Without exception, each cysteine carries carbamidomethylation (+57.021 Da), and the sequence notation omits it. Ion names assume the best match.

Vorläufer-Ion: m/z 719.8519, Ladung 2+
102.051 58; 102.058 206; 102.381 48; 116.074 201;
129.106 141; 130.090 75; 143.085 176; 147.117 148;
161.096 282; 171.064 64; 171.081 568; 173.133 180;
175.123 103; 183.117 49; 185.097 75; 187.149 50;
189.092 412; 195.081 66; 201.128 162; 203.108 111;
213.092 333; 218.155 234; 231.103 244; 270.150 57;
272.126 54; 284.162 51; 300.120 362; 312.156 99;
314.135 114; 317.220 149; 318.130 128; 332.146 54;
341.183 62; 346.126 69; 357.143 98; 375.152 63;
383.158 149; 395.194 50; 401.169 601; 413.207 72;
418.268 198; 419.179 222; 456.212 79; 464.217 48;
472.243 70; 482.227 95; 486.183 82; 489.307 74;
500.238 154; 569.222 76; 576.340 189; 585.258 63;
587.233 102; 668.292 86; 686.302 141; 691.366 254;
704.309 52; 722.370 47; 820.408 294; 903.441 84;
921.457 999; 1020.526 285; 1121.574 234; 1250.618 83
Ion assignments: 300.120 b3-H2O, 314.135 int. TET-H2O, 317.220 y3, 318.130 b3, 332.146 int. TET, 346.126 int. TED, 375.152 int. DSAT, 401.169 b4-H2O, 418.268 y4, 419.179 b4, 489.307 y5, 500.238 b5-H2O, 576.340 y6, 691.366 y7, 820.408 y8, 903.441 y9-H2O, 921.457 y9, 1020.526 y10, 1121.574 y11, 1250.618 y12
Best match: STETVTEDSATVAK [high]
Modifications: none | Molecular formula: C58H99N15O27 | Theoretical neutral mass: 1437.6835 Da | Precursor mass error: +4.0 ppm | Backbone bonds with an ion: 10 of 13 | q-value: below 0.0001 | Protein: Endoplasmic reticulum transmembrane protein (CAALFM_C202410WA, A0A1D8PGL1) | Stretches of unproven order: S1-T2, V12-K14

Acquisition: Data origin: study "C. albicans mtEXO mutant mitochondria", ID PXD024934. The biological source of the sample is Candida albicans. Sample conditions: material: isolated mitochondria; extract: FASP trypsin digest. For digestion, trypsin was used. The mass spectrometer used was LTQ Orbitrap Elite, with HCD as the fragmentation method.